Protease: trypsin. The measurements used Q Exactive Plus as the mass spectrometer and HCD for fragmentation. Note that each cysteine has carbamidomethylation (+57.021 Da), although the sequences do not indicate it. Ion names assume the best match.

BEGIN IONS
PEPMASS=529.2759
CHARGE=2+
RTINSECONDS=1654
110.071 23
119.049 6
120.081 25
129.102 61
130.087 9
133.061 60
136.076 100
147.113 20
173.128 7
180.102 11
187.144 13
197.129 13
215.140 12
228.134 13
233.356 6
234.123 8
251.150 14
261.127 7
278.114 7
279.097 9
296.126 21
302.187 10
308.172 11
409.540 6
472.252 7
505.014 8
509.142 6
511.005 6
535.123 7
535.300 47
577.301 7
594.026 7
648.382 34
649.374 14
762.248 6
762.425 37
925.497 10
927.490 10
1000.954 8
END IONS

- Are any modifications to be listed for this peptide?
  No, none to report.

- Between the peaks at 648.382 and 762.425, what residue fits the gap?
  The distance between the peaks is 114.043, which fits the residue mass of asparagine (N), 114.043.

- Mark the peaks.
  133.061: y1
296.126: y2
251.150: b2
308.172: b3
535.300: b5
648.382: b6
762.425: b7
925.497: b8
278.114: y2-H2O
279.097: y2-NH3
228.134: LN internal
110.071: imm. H
136.076: imm. Y

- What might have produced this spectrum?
  LHGLNINYN
Certainty: 99%
Lower-ranked matches: n/a

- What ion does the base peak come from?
  m/z 136.076 is due to imm. Y, that is, the immonium ion of tyrosine.

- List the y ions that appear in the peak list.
  y1 and y2.

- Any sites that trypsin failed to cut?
  Missed cleavages: none.